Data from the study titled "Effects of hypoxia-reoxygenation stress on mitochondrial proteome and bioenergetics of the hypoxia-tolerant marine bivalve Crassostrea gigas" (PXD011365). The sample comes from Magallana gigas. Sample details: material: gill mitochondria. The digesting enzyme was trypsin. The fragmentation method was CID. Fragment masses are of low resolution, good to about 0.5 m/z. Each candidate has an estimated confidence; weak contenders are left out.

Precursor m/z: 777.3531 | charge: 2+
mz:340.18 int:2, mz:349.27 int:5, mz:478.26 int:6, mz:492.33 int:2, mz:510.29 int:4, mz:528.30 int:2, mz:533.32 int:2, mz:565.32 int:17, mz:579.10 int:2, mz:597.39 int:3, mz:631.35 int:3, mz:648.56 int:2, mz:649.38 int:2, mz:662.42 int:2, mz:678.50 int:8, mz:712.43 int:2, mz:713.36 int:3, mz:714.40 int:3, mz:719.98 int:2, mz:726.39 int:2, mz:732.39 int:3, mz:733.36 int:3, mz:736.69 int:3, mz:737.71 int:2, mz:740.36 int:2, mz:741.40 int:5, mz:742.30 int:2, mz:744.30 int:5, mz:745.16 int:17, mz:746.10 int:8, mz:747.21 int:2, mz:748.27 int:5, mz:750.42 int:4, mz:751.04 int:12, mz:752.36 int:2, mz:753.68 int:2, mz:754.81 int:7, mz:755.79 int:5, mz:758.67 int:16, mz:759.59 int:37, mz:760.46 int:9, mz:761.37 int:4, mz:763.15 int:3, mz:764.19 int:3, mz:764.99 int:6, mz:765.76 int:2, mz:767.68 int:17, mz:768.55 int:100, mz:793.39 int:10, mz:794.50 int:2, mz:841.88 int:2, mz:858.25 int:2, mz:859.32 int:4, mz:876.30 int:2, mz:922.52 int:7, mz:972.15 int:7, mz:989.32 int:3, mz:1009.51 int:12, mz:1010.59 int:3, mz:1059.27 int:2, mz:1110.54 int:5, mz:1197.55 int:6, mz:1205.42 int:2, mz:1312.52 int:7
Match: QLDSTSEDLSESSR (99%)
Mods: none
Molecular formula: C60H100N18O30
Calculated mass: 1552.6853 Da
Precursor error: +4.1 ppm
Share of listed intensity explained: 49%
Neutral mass: 1552.692 Da
Residues the ladder does not order: S12-R14
Interpreted peaks:
b3-NH3	340.18
y3	349.27
y4	478.26
b5-NH3	528.30
y5	565.32
y6	678.50
y13 2+	713.36
a7	733.36
b7-NH3	744.30
b7	761.37
precursor-H2O 2+	768.55
y7	793.39
y7 13C	794.50
b8-NH3	859.32
y8	922.52
y9	1009.51
y9 13C	1010.59
y10	1110.54
y11	1197.55
b11	1205.42
y12	1312.52